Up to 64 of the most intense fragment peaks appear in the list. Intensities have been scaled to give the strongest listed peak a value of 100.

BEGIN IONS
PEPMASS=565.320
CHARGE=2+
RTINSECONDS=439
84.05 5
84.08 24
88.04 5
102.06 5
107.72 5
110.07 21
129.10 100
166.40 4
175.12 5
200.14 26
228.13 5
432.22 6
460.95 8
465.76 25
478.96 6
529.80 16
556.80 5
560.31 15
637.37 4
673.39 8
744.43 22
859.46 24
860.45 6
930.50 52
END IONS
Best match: AKADALKQER - very high
Mods: none
Elemental formula: C47H84N16O16
Monoisotopic mass: 1128.6251 Da
Matched intensity: 61%
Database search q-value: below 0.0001
Residues the ladder does not order: Q8-E9
Ion assignments:
m/z 930.50: y8
m/z 200.14: b2
m/z 465.76: y8++
m/z 84.08: immonium K-NH3
m/z 859.46: y7
m/z 744.43: y6
m/z 529.80: y9++
m/z 560.31: y4
m/z 673.39: y5
m/z 432.22: y3
m/z 88.04: immonium D
m/z 84.05: immonium E-H2O
m/z 556.80: prec-NH3++
m/z 102.06: immonium E
m/z 175.12: y1

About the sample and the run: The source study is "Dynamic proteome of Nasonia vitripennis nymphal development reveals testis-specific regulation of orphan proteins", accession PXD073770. Sample from Nasonia vitripennis. The protease here was trypsin. These spectra were measured on Q Exactive HF.